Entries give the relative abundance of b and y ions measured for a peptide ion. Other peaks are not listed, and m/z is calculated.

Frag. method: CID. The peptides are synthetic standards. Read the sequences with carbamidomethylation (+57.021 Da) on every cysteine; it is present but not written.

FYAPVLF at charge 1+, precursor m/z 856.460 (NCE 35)
  279.170/5 y2
  382.176/1 b3
  475.292/75 y4
  546.329/20 y5
  578.297/18 b5
  691.381/100 b6

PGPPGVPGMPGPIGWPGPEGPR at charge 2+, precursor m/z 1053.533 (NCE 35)
  406.208/3 b5
  505.277/25 b6
  555.289/2 y5
  658.841/3 y13^2+
  659.351/3 b8
  709.363/21 y7
  724.361/2 y14^2+
  790.392/16 b9
  801.398/6 y16^2+
  850.932/2 y17^2+
  879.443/3 y18^2+
  887.444/2 b10
  895.442/2 y8
  927.970/4 y19^2+
  944.466/1 b11
  952.464/10 y9
  976.496/100 y20^2+
  1005.007/6 y21^2+
  1041.519/1 b12
  1065.548/1 y10
  1154.603/6 b13
  1162.600/3 y11
  1211.624/2 b14
  1219.622/2 y12
  1316.675/46 y13
  1397.703/17 b15
  1447.715/4 y14
  1494.756/2 b16
  1504.737/3 y15
  1551.778/2 b17
  1601.789/91 y16
  1700.858/2 y17
  1757.879/2 y18
  1777.873/3 b19
  1854.932/3 y19

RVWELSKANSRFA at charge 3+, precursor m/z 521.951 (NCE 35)
  237.123/2 y2
  256.177/2 b2
  286.153/1 b4^2+
  333.172/3 y6^2+
  342.695/1 b5^2+
  386.211/3 b6^2+
  393.224/3 y3
  397.219/15 y7^2+
  440.735/25 y8^2+
  442.256/18 b3
  480.257/15 y4
  485.777/29 b8^2+
  497.277/31 y9^2+
  542.799/6 b9^2+
  571.299/48 b4
  586.315/1 b10^2+
  594.299/55 y5
  654.838/5 y11^2+
  664.365/5 b11^2+
  665.337/100 y6
  684.383/41 b5
  704.373/3 y12^2+
  737.899/4 b12^2+
  771.415/41 b6
  793.432/11 y7
  880.464/7 y8
  899.510/8 b7

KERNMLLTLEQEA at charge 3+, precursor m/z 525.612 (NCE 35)
  219.098/6 y2
  258.145/6 b2
  330.168/3 b5^2+
  347.156/3 y3
  386.710/2 b6^2+
  443.252/5 b7^2+
  476.199/3 y4
  493.776/5 b8^2+
  550.318/17 b9^2+
  614.840/48 b10^2+
  678.869/88 b11^2+
  723.867/11 y12^2+
  743.390/100 b12^2+

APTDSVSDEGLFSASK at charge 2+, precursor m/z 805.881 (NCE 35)
  234.145/1 y2
  270.145/1 b3
  305.182/3 y3
  385.172/8 b4
  392.214/11 y4
  472.204/6 b5
  539.282/16 y5
  571.272/10 b6
  652.366/4 y6
  658.304/3 b7
  709.388/21 y7
  721.836/3 y14^2+
  770.362/23 y15^2+
  773.331/11 b8
  838.430/23 y8
  902.374/5 b9
  953.457/24 y9
  959.395/2 b10
  1040.490/100 y10
  1072.479/7 b11
  1139.558/24 y11
  1219.548/7 b12
  1226.590/23 y12
  1306.580/2 b13
  1341.617/14 y13
  1377.617/3 b14
  1442.665/14 y14
  1464.649/2 b15

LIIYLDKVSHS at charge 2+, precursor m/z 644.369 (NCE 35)
  227.175/20 b2
  243.109/4 y2
  330.141/6 y3
  340.259/14 b3
  393.211/4 y7^2+
  429.209/7 y4
  430.268/2 b7^2+
  474.743/24 y8^2+
  479.802/4 b8^2+
  503.323/19 b4
  523.318/6 b9^2+
  531.285/100 y9^2+
  557.304/27 y5
  587.827/8 y10^2+
  591.848/74 b10^2+
  616.407/24 b5
  672.331/33 y6
  731.434/9 b6
  785.415/51 y7
  859.529/4 b7
  948.479/56 y8
  958.597/14 b8
  1045.629/16 b9
  1061.563/42 y9

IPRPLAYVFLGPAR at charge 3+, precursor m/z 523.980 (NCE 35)
  330.695/9 y6^2+
  343.209/21 y3
  380.229/2 y7^2+
  400.230/100 y4
  406.245/4 b7^2+
  455.779/17 b8^2+
  513.314/20 y5
  529.313/15 b9^2+
  585.855/82 b10^2+
  614.366/36 b11^2+
  648.419/2 b6
  660.383/16 y6
  698.411/2 b13^2+
  811.482/5 b7
  910.551/7 b8
  1057.619/4 b9

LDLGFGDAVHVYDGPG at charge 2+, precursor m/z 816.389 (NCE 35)
  230.114/3 y3
  342.202/3 b3
  345.140/12 y4
  399.224/5 b4
  508.204/15 y5
  513.256/1 b10^2+
  515.235/3 y10^2+
  543.746/1 y11^2+
  546.292/24 b5
  603.314/6 b6
  607.272/11 y6
  617.280/4 y12^2+
  644.322/3 b12^2+
  645.791/6 y13^2+
  701.836/7 b13^2+
  702.333/95 y14^2+
  718.341/14 b7
  730.346/9 b14^2+
  744.331/70 y7
  759.847/6 y15^2+
  778.873/21 b15^2+
  789.378/14 b8
  843.400/24 y8
  888.446/27 b9
  914.437/32 y9
  1025.505/20 b10
  1029.464/23 y10
  1086.485/100 y11
  1124.573/40 b11
  1233.553/27 y12
  1287.637/70 b12
  1290.575/40 y13
  1402.664/63 b13
  1403.659/44 y14
  1459.685/57 b14

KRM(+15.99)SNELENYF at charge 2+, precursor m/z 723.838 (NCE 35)
  285.203/2 b2
  329.150/12 y2
  381.682/2 b6^2+
  432.239/2 b3
  438.224/5 b7^2+
  443.193/4 y3
  502.745/19 b8^2+
  519.271/13 b4
  559.767/33 b9^2+
  572.235/2 y4
  633.314/62 b5
  641.298/100 b10^2+
  659.790/2 y10^2+
  685.319/6 y5
  762.356/15 b6
  814.362/1 y6
  875.440/26 b7
  1004.483/41 b8
  1118.526/11 b9
  1162.472/2 y9
  1318.573/6 y10

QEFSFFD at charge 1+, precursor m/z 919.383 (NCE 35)
  258.108/6 b2
  281.113/6 y2
  405.177/53 b3
  428.182/15 y3
  492.209/35 b4
  515.214/6 y4
  639.277/97 b5
  662.282/76 y5
  786.346/100 b6
  791.325/6 y6

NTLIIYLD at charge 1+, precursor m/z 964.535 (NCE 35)
  329.182/11 b3
  442.266/23 b4
  523.276/8 y4
  555.350/34 b5
  636.360/8 y5
  718.413/100 b6
  749.444/5 y6
  831.497/92 b7
  850.492/2 y7

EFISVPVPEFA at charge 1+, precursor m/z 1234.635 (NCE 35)
  463.219/33 y4
  576.303/7 b5
  659.340/100 y6
  673.356/5 b6
  758.408/6 y7
  772.424/8 b7
  845.440/5 y8
  958.524/4 y9
  998.519/6 b9
  1105.593/3 y10
  1145.588/35 b10